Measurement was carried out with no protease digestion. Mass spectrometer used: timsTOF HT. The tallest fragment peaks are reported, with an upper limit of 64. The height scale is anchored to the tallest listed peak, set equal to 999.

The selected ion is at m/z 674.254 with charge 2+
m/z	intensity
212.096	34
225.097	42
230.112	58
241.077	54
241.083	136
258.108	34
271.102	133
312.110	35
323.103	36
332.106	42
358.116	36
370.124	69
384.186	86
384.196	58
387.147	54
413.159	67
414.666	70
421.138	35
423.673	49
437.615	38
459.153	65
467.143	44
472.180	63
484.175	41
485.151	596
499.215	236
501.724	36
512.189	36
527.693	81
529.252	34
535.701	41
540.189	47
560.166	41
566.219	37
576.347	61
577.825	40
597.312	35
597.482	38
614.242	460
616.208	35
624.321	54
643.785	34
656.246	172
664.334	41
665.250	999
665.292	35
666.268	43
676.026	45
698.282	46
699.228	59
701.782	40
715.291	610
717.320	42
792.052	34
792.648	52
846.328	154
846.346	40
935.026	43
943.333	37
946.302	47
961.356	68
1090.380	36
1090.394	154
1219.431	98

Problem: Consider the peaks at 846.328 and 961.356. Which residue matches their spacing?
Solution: A difference of 115.028 is observed; it matches aspartate (D), residue mass 115.027.

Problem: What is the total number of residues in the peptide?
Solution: The peptide has 11 residues.

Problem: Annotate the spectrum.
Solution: 230.112 is a2 | 241.083 is b2-17 | 258.108 is b2 | 271.102 is y2 | 332.106 is int(TDD) | 370.124 is b3-17 | 384.186 is y3 | 387.147 is b3 | 414.666 is y7-18^2+ | 423.673 is y7^2+ | 472.180 is y8-18^2+ | 484.175 is b4-18 | 485.151 is b4-17 | 499.215 is y4 | 614.242 is y5 | 665.250 is precursor-18^2+ | 715.291 is y6 | 846.328 is y7 | 943.333 is y8-18 | 946.302 is b8-18 | 961.356 is y8 | 1090.394 is y9 | 1219.431 is y10

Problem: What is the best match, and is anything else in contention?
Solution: {"QEEDMTDDLDH": "high"}

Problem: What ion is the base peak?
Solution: m/z 665.250 is assigned as precursor-18^2+, that is, the whole peptide after loss of water.